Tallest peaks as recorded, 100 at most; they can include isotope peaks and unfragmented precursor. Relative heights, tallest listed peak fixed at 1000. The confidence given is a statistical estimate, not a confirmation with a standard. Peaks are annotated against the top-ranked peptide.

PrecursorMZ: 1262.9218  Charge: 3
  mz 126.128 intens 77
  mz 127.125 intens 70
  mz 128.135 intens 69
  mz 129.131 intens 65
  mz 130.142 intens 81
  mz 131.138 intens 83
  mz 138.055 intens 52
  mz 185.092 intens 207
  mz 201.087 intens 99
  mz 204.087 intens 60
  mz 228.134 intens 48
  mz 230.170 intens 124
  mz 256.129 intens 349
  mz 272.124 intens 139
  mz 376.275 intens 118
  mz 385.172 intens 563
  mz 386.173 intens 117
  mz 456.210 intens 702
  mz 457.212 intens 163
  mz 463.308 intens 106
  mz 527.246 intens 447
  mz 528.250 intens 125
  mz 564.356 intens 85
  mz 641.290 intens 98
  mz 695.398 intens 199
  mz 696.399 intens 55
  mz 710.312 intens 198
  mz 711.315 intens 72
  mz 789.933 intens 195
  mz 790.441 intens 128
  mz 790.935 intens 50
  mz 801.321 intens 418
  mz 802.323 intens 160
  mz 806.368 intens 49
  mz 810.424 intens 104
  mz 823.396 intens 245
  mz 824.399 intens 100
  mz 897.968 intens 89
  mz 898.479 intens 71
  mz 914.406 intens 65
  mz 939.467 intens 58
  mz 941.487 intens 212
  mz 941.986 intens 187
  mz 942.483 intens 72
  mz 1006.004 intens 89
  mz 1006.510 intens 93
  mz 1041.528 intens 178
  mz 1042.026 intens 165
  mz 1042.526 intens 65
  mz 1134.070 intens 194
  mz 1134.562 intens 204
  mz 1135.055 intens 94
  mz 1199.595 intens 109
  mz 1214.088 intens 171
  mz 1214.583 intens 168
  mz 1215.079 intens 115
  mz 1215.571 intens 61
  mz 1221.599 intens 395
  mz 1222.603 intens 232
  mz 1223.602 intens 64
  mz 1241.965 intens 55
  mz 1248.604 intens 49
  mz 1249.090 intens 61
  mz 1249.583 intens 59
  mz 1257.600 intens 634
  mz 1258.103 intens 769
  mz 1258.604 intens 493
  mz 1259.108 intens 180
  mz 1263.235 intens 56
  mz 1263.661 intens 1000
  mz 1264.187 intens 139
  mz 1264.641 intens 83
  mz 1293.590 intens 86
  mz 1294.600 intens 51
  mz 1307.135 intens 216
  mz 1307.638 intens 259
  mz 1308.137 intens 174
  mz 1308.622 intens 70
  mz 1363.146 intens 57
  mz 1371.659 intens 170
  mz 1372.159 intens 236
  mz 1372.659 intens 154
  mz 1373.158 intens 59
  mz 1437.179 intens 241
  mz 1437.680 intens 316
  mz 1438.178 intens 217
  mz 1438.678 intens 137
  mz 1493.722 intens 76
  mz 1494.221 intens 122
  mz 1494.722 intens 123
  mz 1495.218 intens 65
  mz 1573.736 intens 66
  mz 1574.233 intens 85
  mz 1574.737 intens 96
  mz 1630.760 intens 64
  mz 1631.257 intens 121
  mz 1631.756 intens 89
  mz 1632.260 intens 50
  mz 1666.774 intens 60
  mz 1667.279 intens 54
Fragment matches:
126.128	reporter ion
127.125	reporter ion
128.135	reporter ion
129.131	reporter ion
130.142	reporter ion
131.138	reporter ion
185.092	b2
201.087	internal AE
228.134	a3
230.170	whole tag
256.129	b3
272.124	internal AAE
376.275	y1
385.172	b4
386.173	b4 M+1
456.210	b5
457.212	b5 M+1
463.308	y2
527.246	b6
528.250	b6 M+1
564.356	y3
641.290	b7
695.398	y4
696.399	y4 M+1
789.933	y10++
790.441	y10++ M+1
790.935	y10++ M+2
801.321	b8
802.323	b8 M+1
810.424	y5
897.968	y12++
914.406	b9
939.467	y6
941.487	y13++
941.986	y13++ M+1
942.483	y13++ M+2
1006.004	y14++
1006.510	y14++ M+1
1041.528	y15++
1042.026	y15++ M+1
1042.526	y15++ M+2
1134.070	y17++
1134.562	y17++ M+1
1135.055	y17++ M+2
1214.088	y18++
1214.583	y18++ M+1
1215.079	y18++ M+2
1215.571	y18++ M+3
1221.599	y9
1222.603	y9 M+1
1223.602	y9 M+2
1248.604	y19-H2O++
1257.600	y19++
1258.103	y19++ M+1
1258.604	y19++ M+2
1259.108	y19++ M+3
1307.135	y20++
1307.638	y20++ M+1
1308.137	y20++ M+2
1363.146	y21-NH3++
1371.659	y21++
1372.159	y21++ M+1
1372.659	y21++ M+2
1373.158	y21++ M+3
1437.179	y22++
1437.680	y22++ M+1
1438.178	y22++ M+2
1438.678	y22++ M+3
1493.722	y23++
1494.221	y23++ M+1
1494.722	y23++ M+2
1495.218	y23++ M+3
1573.736	y24++
1574.233	y24++ M+1
1574.737	y24++ M+2
1630.760	y25++
1631.257	y25++ M+1
1631.756	y25++ M+2
1632.260	y25++ M+3
Peptide: (ac)-AAAEAANC(cam)IMEVSC(cam)GQAESSEK(tmt)PNAEDMTSK(tmt), probability 99%
Monoisotopic mass: 3785.7258 Da
Mass error: +4.7 ppm
Order not shown by the fragments: A1-A2, G15-Q16, S20-E21, P23-A25

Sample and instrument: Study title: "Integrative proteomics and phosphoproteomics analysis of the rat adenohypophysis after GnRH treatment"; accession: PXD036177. The biological source of the sample is Rattus norvegicus. The sample: material: adenohypophysis; multiplexed conditions: negative control and GnRH (gonadorelin) treated. For digestion, trypsin was used. The peptide ions were fragmented by HCD; the mass spectrometer was Q Exactive HF.